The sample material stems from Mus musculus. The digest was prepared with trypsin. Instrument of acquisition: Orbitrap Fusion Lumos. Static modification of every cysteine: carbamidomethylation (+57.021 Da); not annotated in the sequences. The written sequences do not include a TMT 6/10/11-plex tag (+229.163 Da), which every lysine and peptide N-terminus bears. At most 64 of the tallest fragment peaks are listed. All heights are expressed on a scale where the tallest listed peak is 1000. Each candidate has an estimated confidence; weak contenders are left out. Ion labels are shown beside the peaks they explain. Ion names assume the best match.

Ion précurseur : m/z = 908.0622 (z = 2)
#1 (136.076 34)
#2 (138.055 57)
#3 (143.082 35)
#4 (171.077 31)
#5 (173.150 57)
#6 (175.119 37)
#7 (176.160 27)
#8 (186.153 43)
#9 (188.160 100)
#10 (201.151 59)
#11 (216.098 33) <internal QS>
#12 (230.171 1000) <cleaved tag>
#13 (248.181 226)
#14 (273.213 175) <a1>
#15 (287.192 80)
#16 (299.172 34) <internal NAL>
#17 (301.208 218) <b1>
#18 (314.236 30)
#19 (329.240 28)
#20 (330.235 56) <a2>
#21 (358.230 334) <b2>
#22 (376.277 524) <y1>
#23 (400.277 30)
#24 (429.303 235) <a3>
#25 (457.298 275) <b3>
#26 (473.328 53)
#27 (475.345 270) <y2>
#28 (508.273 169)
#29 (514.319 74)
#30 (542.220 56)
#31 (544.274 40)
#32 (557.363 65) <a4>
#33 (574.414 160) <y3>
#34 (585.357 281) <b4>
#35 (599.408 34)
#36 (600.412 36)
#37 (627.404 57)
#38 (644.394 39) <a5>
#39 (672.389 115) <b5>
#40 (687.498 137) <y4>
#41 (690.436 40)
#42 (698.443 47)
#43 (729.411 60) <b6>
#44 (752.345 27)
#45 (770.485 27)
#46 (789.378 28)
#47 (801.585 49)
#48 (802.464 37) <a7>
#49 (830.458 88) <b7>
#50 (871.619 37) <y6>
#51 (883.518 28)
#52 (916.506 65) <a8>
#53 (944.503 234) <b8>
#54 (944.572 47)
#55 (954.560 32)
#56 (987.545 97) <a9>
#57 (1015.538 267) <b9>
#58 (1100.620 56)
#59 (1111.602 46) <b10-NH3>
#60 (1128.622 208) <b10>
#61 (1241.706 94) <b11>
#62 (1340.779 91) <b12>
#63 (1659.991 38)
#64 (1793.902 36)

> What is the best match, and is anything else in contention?
- AGVQSGTNALLVVK [confident, 99%]

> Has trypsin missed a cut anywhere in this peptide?
No site was missed.